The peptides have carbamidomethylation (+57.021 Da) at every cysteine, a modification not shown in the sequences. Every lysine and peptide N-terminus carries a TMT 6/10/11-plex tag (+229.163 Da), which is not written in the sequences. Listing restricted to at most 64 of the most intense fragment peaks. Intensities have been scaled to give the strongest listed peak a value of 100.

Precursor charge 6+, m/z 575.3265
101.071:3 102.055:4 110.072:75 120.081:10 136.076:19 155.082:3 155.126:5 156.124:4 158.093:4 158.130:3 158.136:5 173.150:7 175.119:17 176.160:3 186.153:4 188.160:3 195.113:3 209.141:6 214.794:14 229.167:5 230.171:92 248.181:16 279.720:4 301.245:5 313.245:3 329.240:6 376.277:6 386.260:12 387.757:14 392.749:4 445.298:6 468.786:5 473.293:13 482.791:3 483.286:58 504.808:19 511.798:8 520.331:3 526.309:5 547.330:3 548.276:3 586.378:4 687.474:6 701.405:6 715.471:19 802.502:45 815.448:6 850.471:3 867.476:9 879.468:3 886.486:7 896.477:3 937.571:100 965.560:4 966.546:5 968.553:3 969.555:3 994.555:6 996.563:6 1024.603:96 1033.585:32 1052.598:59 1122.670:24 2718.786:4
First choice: VGSLDNAHHVPGGGNVKIDSQKLNFR
P(correct): 90%
Alternative assignments: none
PTMs: only the fixed ones; Formula: C143[13C]12H251N42[15N]3O43; Monoisotopic mass: 3445.9151 Da; Explained intensity: 29%; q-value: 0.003; Protein: Microtubule-associated protein 2 (MAP2, P11137); Residues: 1740-1765; Residues the ladder does not order: H8-F25
Ions assigned: 230.17 = tag ion | 110.07 = imm H | 175.12 = y1 | 473.29 = b3 | 386.26 = b2 | 120.08 = imm F | 886.49 = b7 | 815.45 = b6 | 701.41 = b5 | 329.24 = b1 | 445.30 = a3 | 301.25 = a1 | 158.09 = y1-NH3 | 586.38 = b4 | 101.07 = imm Q

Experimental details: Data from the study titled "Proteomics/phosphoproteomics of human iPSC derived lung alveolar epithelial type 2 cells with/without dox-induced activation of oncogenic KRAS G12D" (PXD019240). Organism: Homo sapiens. Sample details: strain: iPSC line with NKX2-1 GFP and SFTPC tdTomato reporters; material: iPSC-derived alveolar epithelial type 2 cells; genotype: doxycycline-inducible KRAS G12D in AAVS1; extract: whole proteome; tmt mix: doxycycline vs vehicle. The protease used was trypsin. MS instrument: Q Exactive HF-X. Fragments with a clear isotope pattern were recalculated as singly charged ions.